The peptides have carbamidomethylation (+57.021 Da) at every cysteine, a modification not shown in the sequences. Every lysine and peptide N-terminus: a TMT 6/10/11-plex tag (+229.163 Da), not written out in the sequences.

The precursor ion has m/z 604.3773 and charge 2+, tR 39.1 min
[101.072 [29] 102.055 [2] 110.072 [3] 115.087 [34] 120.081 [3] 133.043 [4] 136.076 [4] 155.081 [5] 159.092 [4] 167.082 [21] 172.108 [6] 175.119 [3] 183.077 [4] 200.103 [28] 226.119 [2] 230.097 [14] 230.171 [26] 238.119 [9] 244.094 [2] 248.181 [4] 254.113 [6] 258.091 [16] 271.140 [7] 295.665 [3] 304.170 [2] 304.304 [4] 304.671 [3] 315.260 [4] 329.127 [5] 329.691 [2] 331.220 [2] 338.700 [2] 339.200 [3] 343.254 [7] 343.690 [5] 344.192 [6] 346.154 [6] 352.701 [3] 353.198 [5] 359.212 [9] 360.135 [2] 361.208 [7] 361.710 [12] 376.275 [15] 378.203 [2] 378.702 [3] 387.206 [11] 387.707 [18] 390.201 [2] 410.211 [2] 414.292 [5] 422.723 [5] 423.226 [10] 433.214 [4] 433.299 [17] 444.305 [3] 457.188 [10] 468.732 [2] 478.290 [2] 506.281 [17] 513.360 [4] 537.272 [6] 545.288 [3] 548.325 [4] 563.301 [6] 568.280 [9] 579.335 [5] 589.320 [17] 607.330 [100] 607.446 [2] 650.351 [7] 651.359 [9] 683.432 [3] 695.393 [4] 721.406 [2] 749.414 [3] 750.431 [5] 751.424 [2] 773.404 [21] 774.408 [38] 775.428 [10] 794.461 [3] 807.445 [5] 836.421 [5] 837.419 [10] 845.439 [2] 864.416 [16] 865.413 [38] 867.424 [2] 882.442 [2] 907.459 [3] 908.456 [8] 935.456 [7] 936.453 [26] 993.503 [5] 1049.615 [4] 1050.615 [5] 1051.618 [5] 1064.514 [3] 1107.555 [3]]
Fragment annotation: imm(F) (120.08), intact tag (230.17), a1 (315.26), b1 (343.25), y1 (376.28), b2 (414.29), y2 (433.30), b3 (513.36), y3 (548.33), y4 (695.39), y5 (794.46)
Call: IAVFN[Deamidated]GK
How sure: 0.85
Close rivals: -
Molecular formula: C51[13C]8H96N10[15N]2O14; Intensity explained: 10%; Protein: G/T mismatch-specific thymine DNA glycosylase (Tdg, A0A096MK32); Residues: 232-238; Species: Rattus norvegicus; Order not fixed by the main ion series: none

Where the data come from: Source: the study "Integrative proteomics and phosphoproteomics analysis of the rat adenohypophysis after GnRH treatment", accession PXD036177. Biological source: Rattus norvegicus. Conditions of this sample: material: adenohypophysis; multiplexed conditions: negative control and GnRH (gonadorelin) treated. Enzyme used for proteolysis: trypsin. MS instrument: Q Exactive HF | fragmentation: HCD.